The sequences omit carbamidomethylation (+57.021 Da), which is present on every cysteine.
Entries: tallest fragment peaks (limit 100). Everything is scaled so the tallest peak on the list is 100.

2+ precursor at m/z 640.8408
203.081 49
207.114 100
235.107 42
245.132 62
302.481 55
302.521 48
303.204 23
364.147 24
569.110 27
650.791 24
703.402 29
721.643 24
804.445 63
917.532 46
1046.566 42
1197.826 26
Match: SFELTAESIGVK (confidence 0.90)
Calculated mass: 1279.6660 Da
Share of listed intensity explained: 54%
Bonds covered: 5 of 11
Taxon: Homo sapiens
Termini: one end was not made by the enzyme
Residues whose order the peaks leave open: S1-F2, A6-I9, G10-K12
Peak labels:
a2 207.114
y8 804.445
y9 917.532
b2 235.107
y10 1046.566
y7 703.402
b3 364.147
y3 303.204

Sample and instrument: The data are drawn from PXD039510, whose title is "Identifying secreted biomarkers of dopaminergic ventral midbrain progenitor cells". The sample was obtained from Homo sapiens. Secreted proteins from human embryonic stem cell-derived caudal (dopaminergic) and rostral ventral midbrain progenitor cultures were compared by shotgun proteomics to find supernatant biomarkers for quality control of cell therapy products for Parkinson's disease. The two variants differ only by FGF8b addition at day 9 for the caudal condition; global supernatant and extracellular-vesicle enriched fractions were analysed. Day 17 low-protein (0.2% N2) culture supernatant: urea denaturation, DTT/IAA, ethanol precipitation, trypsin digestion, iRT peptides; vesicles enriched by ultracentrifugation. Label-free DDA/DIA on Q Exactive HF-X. Sample conditions: method: label-free LC-MS/MS, Q Exactive HF-X. The proteins underwent trypsin digestion. MS2 fragmentation method: HCD.